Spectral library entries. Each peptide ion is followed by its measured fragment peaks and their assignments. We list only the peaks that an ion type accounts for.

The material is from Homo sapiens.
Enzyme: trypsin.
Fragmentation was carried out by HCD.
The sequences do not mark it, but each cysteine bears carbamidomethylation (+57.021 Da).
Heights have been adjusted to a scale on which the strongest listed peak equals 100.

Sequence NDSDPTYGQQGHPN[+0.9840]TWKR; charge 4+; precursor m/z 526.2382
```
101.07 / 10 (Imm-Q)
110.07 / 30 (Imm-H)
136.08 / 100 (Imm-Y)
175.12 / 36 (y1)
202.08 / 8 (a2)
230.08 / 22 (b2)
401.71 / 10 (y6 2+)
414.12 / 7 (b4-H2O)
432.14 / 20 (b4)
470.24 / 7 (y7 2+)
553.78 / 6 (y9-H2O 2+)
554.27 / 11 (y9-NH3 2+)
554.77 / 11 (y9-NH3 2+ isotope)
557.60 / 12 (y14 3+)
562.78 / 8 (y9 2+)
590.34 / 16 (y4)
612.23 / 8 (b6-H2O)
618.30 / 12 (y10-NH3 2+)
630.24 / 7 (b6)
642.26 / 6 (b12-NH3 2+)
646.81 / 8 (y11-NH3 2+)
647.32 / 9 (y11-NH3 2+ isotope)
655.32 / 40 (y11 2+)
705.37 / 4 (y5)
728.34 / 6 (y12-NH3 2+)
736.85 / 30 (y12 2+)
787.38 / 13 (y13 2+)
802.42 / 67 (y6)
996.50 / 12 (y8)
```
Assignment confidence: 99%

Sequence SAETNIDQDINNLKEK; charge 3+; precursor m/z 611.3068
```
129.10 / 15 (y1-H2O)
130.09 / 5 (y1-NH3)
131.08 / 100 (a2)
147.11 / 9 (y1)
159.08 / 64 (b2)
173.09 / 5 (AE-CO internal)
200.14 / 19 (NI-CO internal)
201.09 / 7 (AE internal)
201.12 / 4 (ID-CO internal)
203.10 / 3 (ET-CO internal)
213.09 / 12 (ET-H2O internal)
216.10 / 27 (TN internal)
228.13 / 9 (NI internal)
229.09 / 4 (NN internal)
229.12 / 3 (ID internal)
231.10 / 6 (ET internal)
244.09 / 9 (DQ internal)
258.14 / 12 (y2-H2O)
270.11 / 4 (b3-H2O)
276.16 / 17 (y2)
288.12 / 13 (b3)
327.13 / 18 (ETN-H2O internal)
329.18 / 5 (TNI internal)
342.18 / 6 (INN internal)
343.16 / 4 (NID internal)
345.14 / 13 (ETN internal)
359.12 / 11 (DQD internal)
371.16 / 4 (b4-H2O)
386.24 / 4 (y3-H2O)
389.17 / 4 (b4)
404.25 / 18 (y3)
429.76 / 6 (y7 2+)
444.21 / 5 (TNID internal)
472.20 / 5 (IDQD internal)
485.20 / 3 (b5-H2O)
487.27 / 4 (y8 2+)
517.34 / 9 (y4)
542.29 / 6 (y9-H2O 2+)
542.79 / 12 (y9-NH3 2+)
551.30 / 9 (y9 2+)
598.28 / 3 (b6-H2O)
600.30 / 6 (y10-NH3 2+)
608.81 / 34 (y10 2+)
631.38 / 12 (y5)
665.35 / 19 (y11 2+)
713.86 / 4 (y12-NH3 2+)
722.37 / 14 (y12 2+)
728.39 / 9 (y6-NH3)
745.42 / 36 (y6)
764.39 / 6 (y13-NH3 2+)
772.90 / 26 (y13 2+)
828.42 / 15 (y14-H2O 2+)
837.42 / 20 (y14 2+)
841.48 / 3 (y7-NH3)
858.50 / 22 (y7)
973.53 / 29 (y8)
1084.56 / 11 (y9-NH3)
1101.59 / 17 (y9)
1198.60 / 4 (y10-H2O)
1199.60 / 10 (y10-NH3)
1216.62 / 46 (y10)
1329.69 / 7 (y11)
```
Assignment confidence: 99%

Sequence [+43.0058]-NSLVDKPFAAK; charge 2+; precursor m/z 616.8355
```
86.10 / 100 (Imm-L/I)
87.06 / 19 (Imm-N)
120.08 / 25 (Imm-F)
129.10 / 62 (y1-H2O)
130.06 / 6 (a1)
130.09 / 31 (y1-NH3)
147.11 / 45 (y1)
158.06 / 24 (b1)
200.14 / 9 (y2-H2O)
201.12 / 25 (y2-NH3)
218.15 / 20 (y2)
227.08 / 52 (b2-H2O)
245.09 / 60 (b2)
289.19 / 9 (y3)
316.17 / 17 (PFA internal)
330.18 / 10 (a3)
340.16 / 26 (b3-H2O)
341.14 / 12 (b3-NH3)
358.17 / 16 (b3)
387.20 / 11 (PFAA internal)
533.31 / 52 (y5)
538.31 / 6 (y10 2+)
661.40 / 19 (y6)
776.43 / 27 (y7)
875.50 / 24 (y8)
```
Assignment confidence: 99%

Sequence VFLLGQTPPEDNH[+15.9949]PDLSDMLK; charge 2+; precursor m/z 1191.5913
```
110.07 / 5 (Imm-H)
120.08 / 5 (Imm-F)
129.10 / 5 (y1-H2O)
147.11 / 6 (y1)
219.15 / 7 (a2)
247.15 / 29 (b2)
260.20 / 6 (y2)
287.14 / 6 (GQT internal)
299.17 / 5 (LGQ internal)
360.23 / 37 (b3)
366.14 / 5 (H[+15.9949]PD internal)
391.24 / 8 (y3)
400.22 / 5 (LGQT internal)
473.31 / 8 (b4)
489.24 / 6 (y4-NH3)
506.27 / 5 (y4)
658.40 / 6 (b6)
706.28 / 6 (PPEDNH[+15.9949] internal)
706.38 / 6 (y6)
741.43 / 10 (b7-H2O)
742.42 / 10 (b7-NH3)
759.44 / 16 (b7)
812.37 / 59 (y14 2+)
862.90 / 7 (y15 2+)
918.46 / 6 (y8)
1182.59 / 8 (precursor-H2O 2+)
1185.57 / 12 (y10)
1429.63 / 5 (y12)
1526.70 / 14 (y13)
1605.73 / 10 (y14-H2O)
1606.71 / 10 (y14-NH3)
1623.74 / 100 (y14)
1724.78 / 18 (y15)
1909.88 / 8 (y17)
```
Assignment confidence: 95%